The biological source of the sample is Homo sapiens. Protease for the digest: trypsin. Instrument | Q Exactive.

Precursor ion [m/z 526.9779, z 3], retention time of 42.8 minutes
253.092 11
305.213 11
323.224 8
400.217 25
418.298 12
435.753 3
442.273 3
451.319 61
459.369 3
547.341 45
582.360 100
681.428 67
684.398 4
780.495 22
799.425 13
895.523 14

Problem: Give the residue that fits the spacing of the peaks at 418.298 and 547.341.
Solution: The gap equals 129.043 and corresponds to glutamate (E), which has a residue mass of 129.043.

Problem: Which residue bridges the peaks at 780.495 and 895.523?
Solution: The observed gap, 115.028, agrees with the residue mass of aspartate (D), 115.027.

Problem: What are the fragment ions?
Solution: 451.32 [y1], 582.36 [y2], 681.43 [y3], 780.50 [y4], 895.52 [y5], 418.30 [b1], 547.34 [b2], 684.40 [b3], 799.43 [b4], 400.22 [b4^2], 253.09 [int HD], 305.21 [cleaved tag]

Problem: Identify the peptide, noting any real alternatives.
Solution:
1. [+304.2071]-IEHDVVMK[+304.2071] (secure)

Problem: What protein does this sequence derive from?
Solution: Leydig cell tumor 10 kDa protein homolog (C19orf53, Q9UNZ5), residues 61 to 68.

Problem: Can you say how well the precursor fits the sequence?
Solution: That is an error of +1.4 ppm, since the calculated m/z is 526.9772.